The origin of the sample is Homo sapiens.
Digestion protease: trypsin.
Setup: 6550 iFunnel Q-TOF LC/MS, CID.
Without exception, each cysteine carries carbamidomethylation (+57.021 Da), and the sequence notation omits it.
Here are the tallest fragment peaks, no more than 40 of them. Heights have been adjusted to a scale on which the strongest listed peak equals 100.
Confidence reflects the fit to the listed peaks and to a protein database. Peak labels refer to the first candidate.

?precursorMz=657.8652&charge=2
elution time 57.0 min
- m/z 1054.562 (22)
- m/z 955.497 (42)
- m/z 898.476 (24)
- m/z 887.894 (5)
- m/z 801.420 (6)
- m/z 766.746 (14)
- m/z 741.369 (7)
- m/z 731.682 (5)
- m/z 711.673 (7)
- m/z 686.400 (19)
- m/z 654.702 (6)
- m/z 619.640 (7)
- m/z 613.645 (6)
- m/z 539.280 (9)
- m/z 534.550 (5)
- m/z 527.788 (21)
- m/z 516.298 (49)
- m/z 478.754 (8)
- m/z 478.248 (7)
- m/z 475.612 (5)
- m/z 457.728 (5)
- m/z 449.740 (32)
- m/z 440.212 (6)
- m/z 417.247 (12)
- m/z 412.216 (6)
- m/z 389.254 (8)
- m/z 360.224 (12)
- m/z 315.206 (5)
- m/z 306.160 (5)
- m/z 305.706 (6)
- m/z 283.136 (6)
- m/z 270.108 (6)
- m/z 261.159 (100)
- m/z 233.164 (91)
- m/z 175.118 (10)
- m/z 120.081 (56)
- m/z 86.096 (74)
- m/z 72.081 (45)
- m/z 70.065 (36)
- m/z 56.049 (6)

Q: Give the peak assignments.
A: {"immonium P": 70.065, "immonium V": 72.081, "immonium L/I": 86.096, "immonium F": 120.081, "y1": 175.118, "a2": 233.164, "b2": 261.159, "int GPD": 270.108, "y2": 306.160, "b3": 360.224, "a4": 389.254, "b4": 417.247, "y8++": 449.740, "y9++": 478.248, "y9++ isotope": 478.754, "y4": 516.298, "y10++": 527.788, "y6": 686.400, "y7": 801.420, "y8": 898.476, "y9": 955.497, "y10": 1054.562}

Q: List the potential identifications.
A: FLVGPDGIPIMR - 0.99

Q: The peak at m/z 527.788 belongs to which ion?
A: m/z 527.788 is labelled y10++, which refers to the last 10 residues (VGPDGIPIMR), charge 2+.

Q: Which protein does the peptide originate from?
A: Glutathione peroxidase 3 (GPX3, P22352), residues 186 to 197.

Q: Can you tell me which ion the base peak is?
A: It is b2 at m/z 261.159: the first 2 residues (FL), charge 1+.

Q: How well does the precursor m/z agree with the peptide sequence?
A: Using the theoretical m/z of 657.8656, one obtains an error of -0.6 ppm.